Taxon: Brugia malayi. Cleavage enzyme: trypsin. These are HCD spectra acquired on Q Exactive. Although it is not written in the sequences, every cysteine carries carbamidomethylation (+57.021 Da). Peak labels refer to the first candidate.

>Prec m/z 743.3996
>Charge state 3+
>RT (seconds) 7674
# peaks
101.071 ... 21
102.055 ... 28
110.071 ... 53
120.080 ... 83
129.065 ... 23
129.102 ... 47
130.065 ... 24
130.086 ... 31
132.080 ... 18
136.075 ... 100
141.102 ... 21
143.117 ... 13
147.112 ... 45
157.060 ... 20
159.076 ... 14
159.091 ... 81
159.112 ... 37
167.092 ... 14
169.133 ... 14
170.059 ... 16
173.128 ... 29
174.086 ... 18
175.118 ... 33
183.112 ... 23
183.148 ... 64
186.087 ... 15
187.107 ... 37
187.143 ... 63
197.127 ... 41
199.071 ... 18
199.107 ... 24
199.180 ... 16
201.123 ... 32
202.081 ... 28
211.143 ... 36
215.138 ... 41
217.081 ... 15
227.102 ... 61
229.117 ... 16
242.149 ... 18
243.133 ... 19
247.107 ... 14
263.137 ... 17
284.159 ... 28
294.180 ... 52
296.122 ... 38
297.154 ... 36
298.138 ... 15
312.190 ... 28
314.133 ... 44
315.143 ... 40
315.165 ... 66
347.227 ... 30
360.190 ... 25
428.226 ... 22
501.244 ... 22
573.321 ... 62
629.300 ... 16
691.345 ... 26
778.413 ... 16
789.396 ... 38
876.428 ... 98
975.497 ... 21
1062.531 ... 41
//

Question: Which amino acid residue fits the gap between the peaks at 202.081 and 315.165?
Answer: The difference is 113.084, which corresponds to leucine or isoleucine (L/I), residue mass 113.084.

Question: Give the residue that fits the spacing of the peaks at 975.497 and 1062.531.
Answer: The gap is 87.034, which matches serine (S), residue mass 87.032.

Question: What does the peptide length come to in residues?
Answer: 20 residues.

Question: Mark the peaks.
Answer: imm. Q at 101.071, imm. E at 102.055, y(1)-H2O+ at 129.102, y(1)-NH3+ at 130.086, y(1)+ at 147.112, imm. W at 159.091, a(2)+ at 174.086, b(2)+ at 202.081, PIT-H2O internal at 294.180, SEP-H2O internal at 296.122, b(3)-H2O+ at 297.154, b(3)-NH3+ at 298.138, PIT internal at 312.190, SEP internal at 314.133, b(3)+ at 315.165, y(3)+ at 347.227, LWQ internal at 428.226, b(4)+ at 501.244, y(5)+ at 573.321, b(5)+ at 629.300, y(7)+ at 789.396, y(8)+ at 876.428, y(9)+ at 975.497, y(10)+ at 1062.531

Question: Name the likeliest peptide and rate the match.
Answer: NSLWQIPITISVSSEPESIK (99%)

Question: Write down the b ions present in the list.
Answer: b2, b3, b4 and b5.

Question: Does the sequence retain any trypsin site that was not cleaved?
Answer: No missed cleavages.

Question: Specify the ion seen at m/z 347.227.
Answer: Peak at m/z 347.227, assigned y(3)+: the last 3 residues (SIK), charge 1+.